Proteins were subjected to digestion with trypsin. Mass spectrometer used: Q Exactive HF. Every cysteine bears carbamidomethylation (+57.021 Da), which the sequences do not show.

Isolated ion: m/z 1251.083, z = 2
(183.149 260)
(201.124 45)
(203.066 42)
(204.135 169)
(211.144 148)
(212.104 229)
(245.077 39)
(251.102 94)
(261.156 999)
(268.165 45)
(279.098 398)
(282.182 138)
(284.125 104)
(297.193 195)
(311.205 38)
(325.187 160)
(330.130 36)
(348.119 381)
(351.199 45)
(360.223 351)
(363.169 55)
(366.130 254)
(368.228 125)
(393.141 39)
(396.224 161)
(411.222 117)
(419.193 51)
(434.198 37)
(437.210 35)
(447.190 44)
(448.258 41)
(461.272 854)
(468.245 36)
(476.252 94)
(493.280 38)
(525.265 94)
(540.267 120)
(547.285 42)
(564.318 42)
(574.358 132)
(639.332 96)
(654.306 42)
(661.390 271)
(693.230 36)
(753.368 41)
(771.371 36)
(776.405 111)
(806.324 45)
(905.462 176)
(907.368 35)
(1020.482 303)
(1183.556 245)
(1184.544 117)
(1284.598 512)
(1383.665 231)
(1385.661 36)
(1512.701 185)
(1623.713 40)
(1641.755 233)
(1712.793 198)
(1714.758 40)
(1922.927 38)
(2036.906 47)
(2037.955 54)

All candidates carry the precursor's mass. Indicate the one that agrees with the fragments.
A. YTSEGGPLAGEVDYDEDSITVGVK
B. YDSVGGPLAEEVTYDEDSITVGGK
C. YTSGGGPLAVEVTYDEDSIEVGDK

YDSVGGPLAEEVTYDEDSITVGGK, listed as B. Looking at matched b and y ions, we get 0 for A, 17 for B and 0 for C.

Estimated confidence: very strong
Peak labels: 204.135: y2 +GK, 261.156: y3 +G, 360.223: y4 +V, 461.272: y5 +T, 574.358: y6 +I, 661.390: y7 +S, 905.462: y9 +ED, 1020.482: y10 +D, 1183.556: y11 +Y, 1284.598: y12 +T, 1383.665: y13 +V, 1512.701: y14 +E, 1641.755: y15 +E, 1712.793: y16 +A, 1922.927: y18 +PL, 279.098: b2 +YD, 366.130: b3 +S, 348.119: b3-H2O, 447.190: b4-H2O, 771.371: b8-H2O, 251.102: a2, 183.149: int PL-CO, 201.124: int VT, 203.066: int DS, 211.144: int PL, 212.104: int GGP, 245.077: int DE, 268.165: int GPL, 282.182: int PLA, 325.187: int GGPL, 330.130: int AEE, 411.222: int PLAE, 540.267: int PLAEE, 639.332: int PLAEEV